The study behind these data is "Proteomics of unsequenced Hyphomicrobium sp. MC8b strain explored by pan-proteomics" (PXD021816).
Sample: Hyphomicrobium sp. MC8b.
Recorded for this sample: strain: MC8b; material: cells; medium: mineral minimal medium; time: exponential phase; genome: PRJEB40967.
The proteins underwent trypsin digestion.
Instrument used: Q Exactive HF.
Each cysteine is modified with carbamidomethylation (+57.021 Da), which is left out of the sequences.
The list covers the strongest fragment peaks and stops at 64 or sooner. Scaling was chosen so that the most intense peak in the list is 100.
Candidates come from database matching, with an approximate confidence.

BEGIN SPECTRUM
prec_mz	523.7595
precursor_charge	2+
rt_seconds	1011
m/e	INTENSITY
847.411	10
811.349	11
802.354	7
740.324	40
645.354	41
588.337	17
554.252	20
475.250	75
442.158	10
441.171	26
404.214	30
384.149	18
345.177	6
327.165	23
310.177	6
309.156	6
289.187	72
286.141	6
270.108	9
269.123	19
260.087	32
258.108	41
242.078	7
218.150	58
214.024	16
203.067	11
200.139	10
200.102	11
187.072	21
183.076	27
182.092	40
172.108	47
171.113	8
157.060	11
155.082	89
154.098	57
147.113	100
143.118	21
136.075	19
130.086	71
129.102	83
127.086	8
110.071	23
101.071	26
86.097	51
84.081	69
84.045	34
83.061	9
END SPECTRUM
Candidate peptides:
  QASDGIADAAK, probability 99%
Modifications: none
Calculated mass: 1045.5040 Da
Matched intensity: 80%
Backbone bonds with an ion: 8 of 10
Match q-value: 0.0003
Protein match: Small ribosomal subunit protein uS2 (rpsB, A0A1I7NFZ0)
Observed mass: 1045.504 Da
Interpreted peaks: 84.045 (Imm-Q-NH3); 84.081 (Imm-K-NH3); 86.097 (Imm-L/I); 101.071 (a1); 129.102 (y1-H2O); 130.086 (y1-NH3); 143.118 (GI-CO internal); 147.113 (y1); 171.113 (GI internal); 172.108 (a2); 182.092 (b2-H2O); 183.076 (b2-NH3); 187.072 (AD internal); 200.102 (b2); 200.139 (y2-H2O); 203.067 (SD internal); 218.150 (y2); 242.078 (SDG-H2O internal); 258.108 (ADA internal); 260.087 (SDG internal); 269.123 (b3-H2O); 270.108 (b3-NH3); 286.141 (DGI internal); 289.187 (y3); 384.149 (b4-H2O); 404.214 (y4); 441.171 (b5-H2O); 442.158 (b5-NH3); 475.250 (y5); 554.252 (b6-H2O); 588.337 (y6); 645.354 (y7); 740.324 (b8-H2O); 847.411 (y9)